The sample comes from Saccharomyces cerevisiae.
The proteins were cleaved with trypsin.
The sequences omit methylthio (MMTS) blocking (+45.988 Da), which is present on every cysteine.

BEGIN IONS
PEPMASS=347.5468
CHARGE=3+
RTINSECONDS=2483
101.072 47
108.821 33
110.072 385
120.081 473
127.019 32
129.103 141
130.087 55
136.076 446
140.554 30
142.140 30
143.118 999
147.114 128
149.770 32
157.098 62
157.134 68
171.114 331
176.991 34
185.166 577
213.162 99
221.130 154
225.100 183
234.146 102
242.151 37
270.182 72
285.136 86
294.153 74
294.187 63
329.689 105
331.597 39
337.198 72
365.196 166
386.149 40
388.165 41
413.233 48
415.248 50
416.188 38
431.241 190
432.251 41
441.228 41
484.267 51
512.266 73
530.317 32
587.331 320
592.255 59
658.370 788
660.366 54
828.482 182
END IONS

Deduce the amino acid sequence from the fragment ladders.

Given a precursor m/z of 347.5468 and a charge of 3+, the neutral mass equals 1039.619 Da.

y series, C-terminal residue first, counted from water plus a proton (19.018):
y1 147.114: +128.096 = K
y2 294.187: +147.073 = F
y3 431.241: +137.054 = H
y4 530.317: +99.076 = V
y5 587.331: +57.014 = G
y6 658.370: +71.039 = A
y8 828.482: +170.112 = perhaps A + V, or G + L/I (order unknown)
How far from the last y ion to MH+? 212.14 = perhaps L/I + V (order unknown)

b ions, from the N-terminus, starting at a proton (1.007):
b2 213.162: +212.155 = perhaps L/I + V (order unknown)
b3 270.182: +57.020 = G

From b 270.182, y 658.370 and the neutral mass: 113.08 = L/I

Sequence with mass gaps: <gap 212.155>GLAGVHFK. Leu and Ile weigh the same, so both are written L.

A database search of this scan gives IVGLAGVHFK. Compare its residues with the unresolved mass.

The gap of 212.155 is IV, calculated 212.152.
Peptide mass: 1039.618 Da (calculated).

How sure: confident, 99%
Fragment matches: imm(H) (110.072); imm(F) (120.081); y1-H2O (129.103); y1-NH3 (130.087); int GL-CO (143.118); y1 (147.114); int VG (157.098); int GL (171.114); a2 (185.166); b2 (213.162); int GLA (242.151); b3 (270.182); int HF (285.136); y2 (294.187); y6^2 (329.689); int AGVH (365.196); y3-H2O (413.233); y3 (431.241); int GVHF (441.228); y4 (530.317); y5 (587.331); y6 (658.370); y8 (828.482)